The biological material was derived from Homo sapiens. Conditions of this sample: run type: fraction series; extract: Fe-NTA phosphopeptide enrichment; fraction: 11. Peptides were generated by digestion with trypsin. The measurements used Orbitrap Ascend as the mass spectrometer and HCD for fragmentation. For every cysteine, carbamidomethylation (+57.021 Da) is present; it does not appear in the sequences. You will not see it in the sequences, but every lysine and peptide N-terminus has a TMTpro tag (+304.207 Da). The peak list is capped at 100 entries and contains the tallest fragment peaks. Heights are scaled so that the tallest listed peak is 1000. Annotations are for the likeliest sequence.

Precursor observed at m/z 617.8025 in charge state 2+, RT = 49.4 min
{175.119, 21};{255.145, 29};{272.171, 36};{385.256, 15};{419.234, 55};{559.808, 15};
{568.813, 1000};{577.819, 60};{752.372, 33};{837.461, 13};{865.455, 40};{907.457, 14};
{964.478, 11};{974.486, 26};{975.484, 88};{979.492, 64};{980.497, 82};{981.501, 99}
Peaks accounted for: 175.12 y1; 272.17 y2; 385.26 y3; 255.15 y2-NH3; 752.37 b4-H3PO4; 865.46 b5-H3PO4; 568.81 precursor-H3PO4++
Sequences that fit:
- GCFT[Phospho]LPR | 0.98
Modifications: phosphorylation on T4 | Formula: C45[13C]7H85N12[15N]2O16PS | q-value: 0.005 | Organism: Homo sapiens | Neutral mass: 1233.590 Da